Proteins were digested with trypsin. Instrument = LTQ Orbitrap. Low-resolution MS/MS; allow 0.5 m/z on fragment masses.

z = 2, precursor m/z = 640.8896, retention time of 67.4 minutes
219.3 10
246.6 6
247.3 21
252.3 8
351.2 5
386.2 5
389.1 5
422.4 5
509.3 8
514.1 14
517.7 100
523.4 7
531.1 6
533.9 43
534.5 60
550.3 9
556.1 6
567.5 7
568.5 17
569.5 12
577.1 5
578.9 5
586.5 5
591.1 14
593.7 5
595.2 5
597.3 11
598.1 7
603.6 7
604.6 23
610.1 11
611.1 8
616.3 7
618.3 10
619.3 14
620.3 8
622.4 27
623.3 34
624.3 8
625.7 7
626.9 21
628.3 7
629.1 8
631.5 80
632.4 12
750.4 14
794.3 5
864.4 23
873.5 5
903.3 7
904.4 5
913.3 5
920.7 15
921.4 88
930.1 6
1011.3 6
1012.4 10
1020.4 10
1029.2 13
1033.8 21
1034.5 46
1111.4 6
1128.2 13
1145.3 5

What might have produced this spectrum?
- VFIGNLNTAVVK[Label:13C(6)]	99%

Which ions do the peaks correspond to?
351.2 y3 | 523.4 y5 | 750.4 y7 | 864.4 y8 | 921.4 y9 | 1034.5 y10 | 517.7 y10++ | 591.1 y11++ | 531.1 b5 | 1029.2 b10 | 619.3 y6-H2O | 903.3 y9-H2O | 514.1 b5-NH3 | 913.3 b9-NH3 | 1011.3 b10-H2O | 1012.4 b10-NH3 | 1111.4 b11-NH3 | 389.1 a4 | 616.3 a6 | 631.5 prec-H2O++